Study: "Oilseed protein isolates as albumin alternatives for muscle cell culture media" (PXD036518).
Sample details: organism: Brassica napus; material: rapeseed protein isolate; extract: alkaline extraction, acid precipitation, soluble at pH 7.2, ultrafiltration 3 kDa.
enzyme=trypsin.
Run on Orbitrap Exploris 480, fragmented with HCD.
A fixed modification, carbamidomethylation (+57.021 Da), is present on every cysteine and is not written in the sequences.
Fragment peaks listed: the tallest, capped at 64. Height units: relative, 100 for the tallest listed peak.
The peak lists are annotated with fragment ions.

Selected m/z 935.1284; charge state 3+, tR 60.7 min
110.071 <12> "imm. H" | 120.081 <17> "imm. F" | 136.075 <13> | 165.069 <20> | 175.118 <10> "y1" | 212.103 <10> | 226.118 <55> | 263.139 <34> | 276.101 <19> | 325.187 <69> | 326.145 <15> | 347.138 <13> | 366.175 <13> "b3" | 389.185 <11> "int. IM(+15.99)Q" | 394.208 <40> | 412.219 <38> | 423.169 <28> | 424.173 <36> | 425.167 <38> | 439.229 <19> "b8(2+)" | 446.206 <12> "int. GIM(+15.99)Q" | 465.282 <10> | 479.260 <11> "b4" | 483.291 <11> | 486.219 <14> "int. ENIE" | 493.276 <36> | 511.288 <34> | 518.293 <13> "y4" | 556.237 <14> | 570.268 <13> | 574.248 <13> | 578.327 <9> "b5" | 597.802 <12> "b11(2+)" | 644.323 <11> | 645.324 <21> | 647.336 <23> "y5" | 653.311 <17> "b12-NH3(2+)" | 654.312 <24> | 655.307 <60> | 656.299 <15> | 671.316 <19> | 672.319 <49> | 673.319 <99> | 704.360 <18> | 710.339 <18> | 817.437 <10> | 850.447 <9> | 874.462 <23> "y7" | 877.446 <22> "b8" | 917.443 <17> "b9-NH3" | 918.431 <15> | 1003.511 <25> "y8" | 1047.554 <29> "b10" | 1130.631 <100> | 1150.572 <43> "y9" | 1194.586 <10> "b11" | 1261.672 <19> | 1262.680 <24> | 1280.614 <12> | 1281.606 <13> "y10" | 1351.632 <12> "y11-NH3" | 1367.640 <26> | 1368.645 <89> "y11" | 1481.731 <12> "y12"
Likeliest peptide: LDHLVNNAGIM(+15.99)QISMFENIEEITR (99%)
Precursor error: -1.7 ppm
Backbone bonds with an ion: 15 of 23
Neutral mass: 2802.363 Da